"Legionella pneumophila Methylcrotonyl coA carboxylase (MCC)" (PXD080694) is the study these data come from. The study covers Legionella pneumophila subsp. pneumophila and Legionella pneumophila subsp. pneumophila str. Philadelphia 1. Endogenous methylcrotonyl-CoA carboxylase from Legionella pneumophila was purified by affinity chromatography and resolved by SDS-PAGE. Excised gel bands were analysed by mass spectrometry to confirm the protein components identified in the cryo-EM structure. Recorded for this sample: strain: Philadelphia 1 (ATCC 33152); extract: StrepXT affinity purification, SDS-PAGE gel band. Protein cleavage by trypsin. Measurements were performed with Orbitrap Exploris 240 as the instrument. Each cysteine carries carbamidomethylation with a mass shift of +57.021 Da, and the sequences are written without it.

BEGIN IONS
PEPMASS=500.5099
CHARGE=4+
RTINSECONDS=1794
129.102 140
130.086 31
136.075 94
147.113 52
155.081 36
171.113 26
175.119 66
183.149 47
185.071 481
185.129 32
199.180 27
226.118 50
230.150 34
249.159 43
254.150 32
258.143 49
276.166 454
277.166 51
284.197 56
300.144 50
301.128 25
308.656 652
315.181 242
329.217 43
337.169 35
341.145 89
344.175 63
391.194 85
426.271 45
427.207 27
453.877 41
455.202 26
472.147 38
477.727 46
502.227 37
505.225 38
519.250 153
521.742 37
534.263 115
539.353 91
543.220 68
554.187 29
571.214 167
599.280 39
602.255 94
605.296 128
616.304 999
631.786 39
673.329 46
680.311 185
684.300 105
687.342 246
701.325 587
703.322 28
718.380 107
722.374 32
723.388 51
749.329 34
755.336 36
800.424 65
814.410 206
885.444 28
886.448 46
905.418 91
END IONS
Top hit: TKVPLTPGYHGVEQSEEK
Confidence: fairly confident, 90%
Other possibilities: none in contention
Formula: C88H139N23O30; Theoretical neutral mass: 1998.0058 Da; Precursor error: +2.3 ppm; Explained intensity: 14%; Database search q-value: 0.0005; Source protein: Biotin carboxylase (lpg1829, Q5ZUG9); Precursor neutral mass: 1998.010 Da
Explained peaks: y1 at 147.11 | y6 at 749.33 | y8 at 905.42 | y9^2 at 521.74 | y11^2 at 631.79 | y12^2 at 680.31 | y12^3 at 453.88 | y16^2 at 885.44 | b2 at 230.15 | b3 at 329.22 | b4 at 426.27 | b5 at 539.35 | y1-18 at 129.10 | y1-17 at 130.09 | y2-18 at 258.14 | immonium Y at 136.08